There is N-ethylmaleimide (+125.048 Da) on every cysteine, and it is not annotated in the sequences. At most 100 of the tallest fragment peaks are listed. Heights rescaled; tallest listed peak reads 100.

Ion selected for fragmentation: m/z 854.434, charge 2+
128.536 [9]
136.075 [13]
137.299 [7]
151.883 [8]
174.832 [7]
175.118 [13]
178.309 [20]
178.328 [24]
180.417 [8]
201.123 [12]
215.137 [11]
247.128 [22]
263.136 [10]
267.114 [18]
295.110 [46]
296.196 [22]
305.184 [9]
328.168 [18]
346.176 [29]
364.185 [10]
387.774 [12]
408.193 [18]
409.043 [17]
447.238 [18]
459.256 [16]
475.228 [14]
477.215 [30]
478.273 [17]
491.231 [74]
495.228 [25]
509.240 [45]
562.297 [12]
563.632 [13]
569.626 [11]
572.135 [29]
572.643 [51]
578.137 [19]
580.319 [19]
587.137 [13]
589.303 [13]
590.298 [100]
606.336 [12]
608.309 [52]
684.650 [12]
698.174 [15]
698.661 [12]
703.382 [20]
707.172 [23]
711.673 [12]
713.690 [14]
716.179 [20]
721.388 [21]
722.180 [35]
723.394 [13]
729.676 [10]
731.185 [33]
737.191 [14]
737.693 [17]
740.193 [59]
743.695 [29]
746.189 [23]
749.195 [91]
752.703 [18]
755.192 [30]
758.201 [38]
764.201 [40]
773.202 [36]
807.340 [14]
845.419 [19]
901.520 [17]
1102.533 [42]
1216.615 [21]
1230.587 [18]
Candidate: [Gln->pyro-Glu]-QPLRQPVVSCPYGR
Posterior probability: 90%
Calculated monoisotopic mass: 1706.8563 Da
Intensity explained: 14%
Bonds covered: 6 of 13
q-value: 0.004
Neutral mass: 1706.853 Da
Fragment matches: y(9) at 1102.533; b(10) at 1216.615; b(6) at 703.382; precursor-H2O 2+ at 845.419; y(10) at 1230.587; b(8) at 901.520; b(4) at 478.273; y(4)-NH3 at 475.228; y(6) at 807.340; y(1) at 175.118; immonium Y at 136.075; b(5)-NH3 at 589.303; b(5) at 606.336

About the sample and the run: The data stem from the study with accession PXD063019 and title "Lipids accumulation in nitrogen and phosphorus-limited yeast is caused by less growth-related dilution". Organisms in this study: Yarrowia lipolytica and Rhodotorula toruloides. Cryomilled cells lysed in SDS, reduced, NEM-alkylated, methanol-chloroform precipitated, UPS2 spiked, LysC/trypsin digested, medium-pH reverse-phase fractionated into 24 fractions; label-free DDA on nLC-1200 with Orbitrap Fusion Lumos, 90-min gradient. Conditions of this sample: strain: IFO0880; material: cells; method: label-free data-dependent acquisition, Orbitrap Fusion Lumos. Proteolysis: trypsin. The experiment used HCD for fragmentation.